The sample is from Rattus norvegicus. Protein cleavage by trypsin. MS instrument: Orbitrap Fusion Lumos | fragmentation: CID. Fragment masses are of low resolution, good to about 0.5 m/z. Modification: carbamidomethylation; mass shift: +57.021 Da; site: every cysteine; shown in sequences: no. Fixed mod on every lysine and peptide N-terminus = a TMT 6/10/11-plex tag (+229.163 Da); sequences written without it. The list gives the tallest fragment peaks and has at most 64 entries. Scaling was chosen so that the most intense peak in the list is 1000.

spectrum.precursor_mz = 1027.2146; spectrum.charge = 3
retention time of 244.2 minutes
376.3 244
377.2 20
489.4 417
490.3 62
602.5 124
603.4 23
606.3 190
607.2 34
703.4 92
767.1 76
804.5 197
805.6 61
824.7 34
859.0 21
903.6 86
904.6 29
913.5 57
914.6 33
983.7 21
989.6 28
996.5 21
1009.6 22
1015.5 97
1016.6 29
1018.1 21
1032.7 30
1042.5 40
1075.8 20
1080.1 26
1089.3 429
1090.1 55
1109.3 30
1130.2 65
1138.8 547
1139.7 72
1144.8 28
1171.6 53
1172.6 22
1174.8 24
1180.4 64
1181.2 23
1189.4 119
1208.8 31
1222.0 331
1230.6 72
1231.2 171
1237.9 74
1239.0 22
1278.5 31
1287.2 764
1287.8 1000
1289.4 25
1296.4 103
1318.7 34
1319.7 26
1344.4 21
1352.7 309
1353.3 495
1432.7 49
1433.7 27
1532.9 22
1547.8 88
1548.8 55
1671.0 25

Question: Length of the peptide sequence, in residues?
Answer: 22 residues in total.

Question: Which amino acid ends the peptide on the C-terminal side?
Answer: Lysine, symbol K.

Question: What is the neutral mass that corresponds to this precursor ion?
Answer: Subtract 1.00728 from the m/z and multiply the result by 3: 3078.622 Da.

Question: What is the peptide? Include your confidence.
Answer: NFDPPIEEFNDPYQQLVTTLIK - 99%

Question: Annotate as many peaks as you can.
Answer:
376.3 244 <y1>
377.2 20 <y1 isotope>
489.4 417 <y2>
490.3 62 <y2 isotope>
602.5 124 <y3>
603.4 23 <y3 isotope>
606.3 190 <b3>
607.2 34 <b3 isotope>
703.4 92 <y4 or b4>
767.1 76 <y11++>
804.5 197 <y5>
805.6 61 <y5 isotope>
824.7 34 <y12++>
859.0 21 <?>
903.6 86 <y6>
904.6 29 <?>
913.5 57 <b6>
914.6 33 <b6 isotope>
983.7 21 <?>
989.6 28 <?>
996.5 21 <?>
1009.6 22 <?>
1015.5 97 <?>
1016.6 29 <?>
1018.1 21 <?>
1032.7 30 <b15++>
1042.5 40 <b7>
1075.8 20 <?>
1080.1 26 <b16-H2O++>
1089.3 429 <b16++>
1090.1 55 <?>
1109.3 30 <?>
1130.2 65 <?>
1138.8 547 <b17++>
1139.7 72 <?>
1144.8 28 <y8>
1171.6 53 <b8>
1172.6 22 <b8 isotope>
1174.8 24 <?>
1180.4 64 <?>
1181.2 23 <?>
1189.4 119 <y18++ or b18++>
1208.8 31 <?>
1222.0 331 <?>
1230.6 72 <?>
1231.2 171 <?>
1237.9 74 <?>
1239.0 22 <?>
1278.5 31 <?>
1287.2 764 <b20-H2O++>
1287.8 1000 <?>
1289.4 25 <?>
1296.4 103 <b20++>
1318.7 34 <b9>
1319.7 26 <b9 isotope>
1344.4 21 <?>
1352.7 309 <b21++>
1353.3 495 <?>
1432.7 49 <b10>
1433.7 27 <b10 isotope>
1532.9 22 <y11>
1547.8 88 <b11>
1548.8 55 <b11 isotope>
1671.0 25 <?>

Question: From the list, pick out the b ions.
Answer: b3, b6, b7, b8, b9, b10, b11, b15, b16, b17, b20 and b21.

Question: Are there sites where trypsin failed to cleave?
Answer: None were missed.